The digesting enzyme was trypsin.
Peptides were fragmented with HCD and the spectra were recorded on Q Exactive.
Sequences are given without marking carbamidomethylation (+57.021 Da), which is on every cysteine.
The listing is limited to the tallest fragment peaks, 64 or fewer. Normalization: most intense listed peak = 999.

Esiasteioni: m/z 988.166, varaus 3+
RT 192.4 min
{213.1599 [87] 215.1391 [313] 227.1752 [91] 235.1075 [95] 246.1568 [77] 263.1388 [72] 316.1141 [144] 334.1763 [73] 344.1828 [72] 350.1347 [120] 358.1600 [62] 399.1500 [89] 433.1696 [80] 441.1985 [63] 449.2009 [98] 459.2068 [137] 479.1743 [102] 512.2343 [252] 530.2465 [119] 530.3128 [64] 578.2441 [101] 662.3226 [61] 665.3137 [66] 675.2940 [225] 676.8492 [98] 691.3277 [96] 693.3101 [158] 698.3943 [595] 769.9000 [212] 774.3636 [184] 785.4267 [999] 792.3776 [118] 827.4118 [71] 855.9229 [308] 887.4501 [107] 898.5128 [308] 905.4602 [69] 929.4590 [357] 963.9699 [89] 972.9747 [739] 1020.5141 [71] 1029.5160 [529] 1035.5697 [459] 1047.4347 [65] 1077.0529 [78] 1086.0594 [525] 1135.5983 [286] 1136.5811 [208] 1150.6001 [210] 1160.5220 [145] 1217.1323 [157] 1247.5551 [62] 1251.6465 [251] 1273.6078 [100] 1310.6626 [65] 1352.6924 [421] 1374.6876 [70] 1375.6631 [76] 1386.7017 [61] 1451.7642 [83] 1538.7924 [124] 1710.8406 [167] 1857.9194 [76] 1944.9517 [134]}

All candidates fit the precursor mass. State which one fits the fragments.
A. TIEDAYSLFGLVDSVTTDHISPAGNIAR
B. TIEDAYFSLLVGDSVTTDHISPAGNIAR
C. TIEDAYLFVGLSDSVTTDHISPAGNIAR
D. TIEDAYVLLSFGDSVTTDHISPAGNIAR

Best fit: D
The b and y ions that match come to 22 for A, 25 for B, 22 for C and 31 for D.

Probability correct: 99%
Fragment annotation: 246.1568 = y2+; 698.3943 = y7+; 785.4267 = y8+; 898.5128 = y9+; 1035.5697 = y10+; 1150.6001 = y11+; 1251.6465 = y12+; 1352.6924 = y13+; 676.8492 = y13++; 1451.7642 = y14+; 1538.7924 = y15+; 769.9000 = y15++; 827.4118 = y16++; 1710.8406 = y17+; 855.9229 = y17++; 1857.9194 = y18+; 929.4590 = y18++; 1944.9517 = y19+; 972.9747 = y19++; 1029.5160 = y20++; 1086.0594 = y21++; 1135.5983 = y22++; 1217.1323 = y23++; 1374.6876 = y26++; 215.1391 = b2+; 344.1828 = b3+; 459.2068 = b4+; 530.2465 = b5+; 693.3101 = b6+; 792.3776 = b7+; 905.4602 = b8+; 963.9699 = y19-H2O++; 1020.5141 = y20-H2O++; 1077.0529 = y21-H2O++; 441.1985 = b4-H2O+; 512.2343 = b5-H2O+; 675.2940 = b6-H2O+; 774.3636 = b7-H2O+; 887.4501 = b8-H2O+; 665.3137 = a6+; 213.1599 = VL internal; 227.1752 = LL internal; 235.1075 = AY internal; 263.1388 = YV internal; 316.1141 = EDA internal; 334.1763 = AYV internal; 350.1347 = DAY internal; 358.1600 = IED internal; 449.2009 = DAYV internal; 479.1743 = EDAY internal